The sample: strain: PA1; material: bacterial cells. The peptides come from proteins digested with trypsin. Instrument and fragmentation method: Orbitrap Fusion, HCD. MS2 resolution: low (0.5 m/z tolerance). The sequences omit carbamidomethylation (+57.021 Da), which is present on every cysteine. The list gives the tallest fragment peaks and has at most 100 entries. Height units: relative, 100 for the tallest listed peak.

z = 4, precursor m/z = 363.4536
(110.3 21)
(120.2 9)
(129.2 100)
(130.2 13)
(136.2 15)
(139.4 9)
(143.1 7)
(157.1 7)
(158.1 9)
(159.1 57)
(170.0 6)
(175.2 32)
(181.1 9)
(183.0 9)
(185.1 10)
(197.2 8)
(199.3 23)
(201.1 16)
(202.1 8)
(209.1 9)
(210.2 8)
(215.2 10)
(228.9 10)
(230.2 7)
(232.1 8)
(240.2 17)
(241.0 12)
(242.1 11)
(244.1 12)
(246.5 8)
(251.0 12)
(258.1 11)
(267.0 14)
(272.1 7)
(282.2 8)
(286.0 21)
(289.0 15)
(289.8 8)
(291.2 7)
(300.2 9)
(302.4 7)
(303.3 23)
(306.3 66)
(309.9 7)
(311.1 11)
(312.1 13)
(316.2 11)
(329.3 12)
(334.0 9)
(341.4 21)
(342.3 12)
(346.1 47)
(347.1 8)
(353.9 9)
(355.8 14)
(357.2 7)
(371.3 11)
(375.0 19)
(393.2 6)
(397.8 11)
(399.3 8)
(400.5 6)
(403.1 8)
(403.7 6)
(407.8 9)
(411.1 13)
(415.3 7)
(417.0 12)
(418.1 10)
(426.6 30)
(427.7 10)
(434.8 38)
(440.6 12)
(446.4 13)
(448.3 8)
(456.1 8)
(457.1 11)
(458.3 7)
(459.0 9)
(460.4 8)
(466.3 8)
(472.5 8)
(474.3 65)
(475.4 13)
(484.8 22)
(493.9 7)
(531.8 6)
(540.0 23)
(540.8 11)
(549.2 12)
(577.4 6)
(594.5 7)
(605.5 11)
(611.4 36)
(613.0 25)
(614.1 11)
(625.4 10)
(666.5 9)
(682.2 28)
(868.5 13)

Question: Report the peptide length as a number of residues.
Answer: 12 residues in total.

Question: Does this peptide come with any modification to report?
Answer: No, nothing to report.

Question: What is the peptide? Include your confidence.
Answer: LIKEVWAHQGNR, almost certain

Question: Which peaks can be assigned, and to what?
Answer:
| m/z | ion |
|---|---|
| 306.3 | y5 2+ |
| 474.3 | y4 |
| 159.1 | imm. W |
| 346.1 | y3 |
| 434.8 | y7 2+ |
| 611.4 | y5 |
| 175.2 | y1 |
| 426.6 | b11 3+ |
| 682.2 | y6 |
| 613.0 | y10 2+ |
| 199.3 | a2 |
| 110.3 | imm. H |
| 289.0 | y2 |
| 475.4 | y4 isotope |
| 868.5 | y7 |
| 466.3 | b4-H2O |
| 272.1 | y2-NH3 |
| 157.1 | y1-H2O |